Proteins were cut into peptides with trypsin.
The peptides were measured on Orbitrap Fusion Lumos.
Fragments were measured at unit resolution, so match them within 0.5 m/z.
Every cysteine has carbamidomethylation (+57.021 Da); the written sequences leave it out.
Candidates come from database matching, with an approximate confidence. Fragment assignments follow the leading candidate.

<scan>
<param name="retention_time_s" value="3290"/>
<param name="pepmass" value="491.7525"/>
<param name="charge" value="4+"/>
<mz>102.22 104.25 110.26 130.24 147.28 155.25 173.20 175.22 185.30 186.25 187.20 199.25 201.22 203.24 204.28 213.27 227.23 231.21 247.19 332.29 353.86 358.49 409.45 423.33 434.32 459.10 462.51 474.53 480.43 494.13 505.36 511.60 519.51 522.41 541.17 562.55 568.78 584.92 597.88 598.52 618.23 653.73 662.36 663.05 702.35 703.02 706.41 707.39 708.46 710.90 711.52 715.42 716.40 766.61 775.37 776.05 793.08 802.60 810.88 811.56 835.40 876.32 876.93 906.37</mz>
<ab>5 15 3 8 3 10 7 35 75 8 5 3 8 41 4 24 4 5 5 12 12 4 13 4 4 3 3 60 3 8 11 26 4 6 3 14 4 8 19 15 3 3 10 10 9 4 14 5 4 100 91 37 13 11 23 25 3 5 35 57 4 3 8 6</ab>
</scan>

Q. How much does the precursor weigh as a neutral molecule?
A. 1962.981 Da. Working: subtract the proton mass 1.00728 from the m/z, then multiply by 4.

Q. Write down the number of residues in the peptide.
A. Length: 17 residues.

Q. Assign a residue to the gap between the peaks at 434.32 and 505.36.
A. The observed gap, 71.04, agrees with the residue mass of alanine (A), 71.04.

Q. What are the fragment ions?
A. [(710.90, "y_12²⁺"), (185.30, "a_2"), (474.53, "y_12³⁺"), (715.42, "y_6"), (175.22, "y_1"), (810.88, "y_14²⁺"), (213.27, "b_2"), (775.37, "y_13²⁺"), (597.88, "y_10²⁺"), (104.25, "imm M"), (562.55, "y_9²⁺"), (716.40, "y_6+i"), (505.36, "y_4"), (662.36, "y_11²⁺"), (494.13, "y_8²⁺"), (434.32, "y_3"), (110.26, "imm H")]

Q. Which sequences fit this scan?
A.
1. LVMAEPEAHRDPLAMQR (secure)

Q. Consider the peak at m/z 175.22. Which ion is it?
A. The peak at m/z 175.22 comes from y_1, that is, the last residue (R), charge 1+.

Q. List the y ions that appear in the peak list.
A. y1, y3, y4, y6, y8, y9, y10, y11, y12, y13 and y14.

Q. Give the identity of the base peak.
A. Ion: y_12²⁺. m/z: 710.90. Corresponds to the last 12 residues (PEAHRDPLAMQR), charge 2+.